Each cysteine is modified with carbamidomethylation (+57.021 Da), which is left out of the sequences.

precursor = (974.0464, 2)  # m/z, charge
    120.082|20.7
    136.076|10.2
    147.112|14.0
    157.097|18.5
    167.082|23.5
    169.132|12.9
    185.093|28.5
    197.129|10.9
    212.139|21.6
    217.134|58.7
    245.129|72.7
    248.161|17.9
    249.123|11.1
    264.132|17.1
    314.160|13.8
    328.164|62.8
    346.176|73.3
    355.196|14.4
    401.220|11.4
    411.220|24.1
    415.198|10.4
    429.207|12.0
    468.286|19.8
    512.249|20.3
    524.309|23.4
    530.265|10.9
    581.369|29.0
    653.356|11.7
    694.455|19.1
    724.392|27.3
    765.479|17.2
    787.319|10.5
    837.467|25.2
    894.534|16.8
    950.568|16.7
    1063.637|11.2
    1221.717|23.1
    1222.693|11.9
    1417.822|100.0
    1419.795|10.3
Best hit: PSPFTPVSALLLAEIYTK (very high)
Mods: none
Formula: C93H147N19O26
Monoisotopic mass: 1946.0765 Da
Measured neutral mass: 1946.078 Da
Order not fixed by the main ion series: P1-S2, P3-F4, P6-V7, S8-A9
Peaks accounted for: F immonium at 120.082, Y immonium at 136.076, y1 at 147.112, a2 at 157.097, b2-H2O at 167.082, PV-CO internal at 169.132, b2 at 185.093, PV internal at 197.129, PF-CO internal at 217.134, PF internal at 245.129, y2 at 248.161, FT internal at 249.123, b3-H2O at 264.132, PFT-H2O internal at 328.164, PFT internal at 346.176, PVSA internal at 355.196, a4 at 401.220, y3 at 411.220, b4 at 429.207, PVSAL internal at 468.286, b5-H2O at 512.249, y4 at 524.309, b5 at 530.265, PVSALL internal at 581.369, y5 at 653.356, y6 at 724.392, y7 at 837.467, y8 at 950.568, y9 at 1063.637, y11 at 1221.717, y13 at 1417.822

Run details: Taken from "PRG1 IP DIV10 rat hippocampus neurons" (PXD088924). This one is from Rattus norvegicus. Protease for the digest: trypsin. The mass spectrometer used for acquisition was Q Exactive HF-X. Multiply charged fragments may be listed at their singly charged m/z, since the data were charge-deconvoluted.